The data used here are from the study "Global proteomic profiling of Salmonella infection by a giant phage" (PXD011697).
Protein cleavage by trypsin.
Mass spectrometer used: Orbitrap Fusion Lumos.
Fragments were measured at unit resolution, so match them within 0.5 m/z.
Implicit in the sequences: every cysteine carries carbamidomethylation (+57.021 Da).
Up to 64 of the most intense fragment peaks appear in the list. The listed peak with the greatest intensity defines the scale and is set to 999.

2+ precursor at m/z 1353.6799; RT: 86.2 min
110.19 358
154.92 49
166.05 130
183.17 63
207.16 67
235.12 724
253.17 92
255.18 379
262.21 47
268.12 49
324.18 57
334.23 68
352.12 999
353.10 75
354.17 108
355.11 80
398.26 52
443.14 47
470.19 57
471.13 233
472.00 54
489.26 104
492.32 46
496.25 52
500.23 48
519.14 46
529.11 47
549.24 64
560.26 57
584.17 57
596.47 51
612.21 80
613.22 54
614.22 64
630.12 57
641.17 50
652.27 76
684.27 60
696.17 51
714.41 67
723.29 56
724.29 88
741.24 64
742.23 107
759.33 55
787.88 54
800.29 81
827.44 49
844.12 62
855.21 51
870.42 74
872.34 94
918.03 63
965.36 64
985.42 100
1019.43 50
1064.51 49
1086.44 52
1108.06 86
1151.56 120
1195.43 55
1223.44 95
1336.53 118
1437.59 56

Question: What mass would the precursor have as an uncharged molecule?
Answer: Take the m/z, subtract 1.00728, multiply what remains by 2, and you get 2705.345 Da.

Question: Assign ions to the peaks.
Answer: {"y2 +HV": 255.18, "y3 +P": 352.12, "y4 +H": 489.26, "y5 +Y": 652.27, "y6 +A": 723.29, "y7 +F": 870.42, "y10 +PAL": 1151.56, "y13 +GGA": 1336.53, "y14 +T": 1437.59, "y15^2 +H": 787.88, "y17^2 +FI": 918.03, "y21^2": 1108.06, "y23^2 +DD": 1223.44, "b2 +FN": 262.21, "b5 +DDG": 549.24, "b7 +PI": 759.33, "b8 +L": 872.34, "b9 +F": 1019.43, "y3-18": 334.23, "y4-18": 471.13, "b7-18": 741.24, "b7-17": 742.23, "b8-17": 855.21, "imm H": 110.19, "y3 13C": 353.10, "y4-18 13C": 472.00}

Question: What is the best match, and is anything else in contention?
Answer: FNDDGPILFIHTGGAPALFAYHPHV
Chance of being right: 0.99

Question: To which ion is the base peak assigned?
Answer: m/z 352.12 is due to y3, that is, the last 3 residues (PHV), charge 1+.

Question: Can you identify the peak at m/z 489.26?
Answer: The identity of the m/z 489.26 peak is y4: the last 4 residues (HPHV), charge 1+.